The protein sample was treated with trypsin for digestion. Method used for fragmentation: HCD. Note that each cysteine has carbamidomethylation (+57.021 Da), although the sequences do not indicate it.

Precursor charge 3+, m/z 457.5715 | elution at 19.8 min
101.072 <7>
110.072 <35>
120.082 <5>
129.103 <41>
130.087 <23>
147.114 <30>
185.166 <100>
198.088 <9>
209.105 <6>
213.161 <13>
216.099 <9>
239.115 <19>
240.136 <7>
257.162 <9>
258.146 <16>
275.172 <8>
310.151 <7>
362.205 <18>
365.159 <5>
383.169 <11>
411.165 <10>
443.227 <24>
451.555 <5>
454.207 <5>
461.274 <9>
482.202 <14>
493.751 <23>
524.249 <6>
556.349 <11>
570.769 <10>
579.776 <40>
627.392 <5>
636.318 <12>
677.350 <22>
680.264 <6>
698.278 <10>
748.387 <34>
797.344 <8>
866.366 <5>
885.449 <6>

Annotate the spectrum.
y1 147.114
y2 275.172
y3 362.205
y4 461.274
y6 677.350
y7 748.387
y8 885.449
y8^2+ 443.227
y9^2+ 493.751
y11^2+ 579.776
y12^2+ 636.318
b2 213.161
y1-H2O 129.103
y1-NH3 130.087
y2-H2O 257.162
y2-NH3 258.146
y11-H2O^2+ 570.769
a2 185.166
int(SQ-H2O) 198.088
int(HA) 209.105
int(SQ) 216.099
int(TH) 239.115
int(THA) 310.151
int(GDTH) 411.165
imm(Q) 101.072
imm(H) 110.072

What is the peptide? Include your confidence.
VIGDTHASEVSQK - high, 99%

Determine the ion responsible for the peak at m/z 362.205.
Peak m/z 362.205 -> y3: the last 3 residues (SQK), charge 1+.

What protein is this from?
Transport and Golgi organization protein 1 homolog (MIA3, Q5JRA6), residues 1089 to 1101.

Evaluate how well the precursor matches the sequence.
The deviation from the calculated m/z of 457.5685 is +6.5 ppm.

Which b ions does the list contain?
b2.